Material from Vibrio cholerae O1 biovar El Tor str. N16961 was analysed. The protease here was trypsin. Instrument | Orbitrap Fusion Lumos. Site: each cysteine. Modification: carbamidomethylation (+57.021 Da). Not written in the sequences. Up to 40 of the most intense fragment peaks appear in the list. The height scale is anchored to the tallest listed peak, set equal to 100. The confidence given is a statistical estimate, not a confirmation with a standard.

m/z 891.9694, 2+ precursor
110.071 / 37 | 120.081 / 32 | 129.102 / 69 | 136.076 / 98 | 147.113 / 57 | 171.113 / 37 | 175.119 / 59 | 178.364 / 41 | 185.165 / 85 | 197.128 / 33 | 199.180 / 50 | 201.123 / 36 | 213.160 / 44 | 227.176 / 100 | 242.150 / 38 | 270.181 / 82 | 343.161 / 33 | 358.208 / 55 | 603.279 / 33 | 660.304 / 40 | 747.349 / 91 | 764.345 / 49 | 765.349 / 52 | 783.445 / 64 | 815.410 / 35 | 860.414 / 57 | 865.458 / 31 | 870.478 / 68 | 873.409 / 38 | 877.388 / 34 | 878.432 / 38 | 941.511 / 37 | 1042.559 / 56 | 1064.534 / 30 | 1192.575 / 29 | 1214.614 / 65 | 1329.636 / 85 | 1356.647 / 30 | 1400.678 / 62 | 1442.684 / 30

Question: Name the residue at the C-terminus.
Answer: R (arginine).

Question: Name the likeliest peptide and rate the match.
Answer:
- VIGLADGDTASPVQAVNR	firm

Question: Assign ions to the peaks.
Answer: 1329.636 -> y13 | 185.165 -> a2 | 270.181 -> b3 | 870.478 -> y8 | 1214.614 -> y12 | 783.445 -> y7 | 1400.678 -> y14 | 175.119 -> y1 | 1042.559 -> y10 | 213.160 -> b2 | 242.150 -> internal-GLA | 941.511 -> y9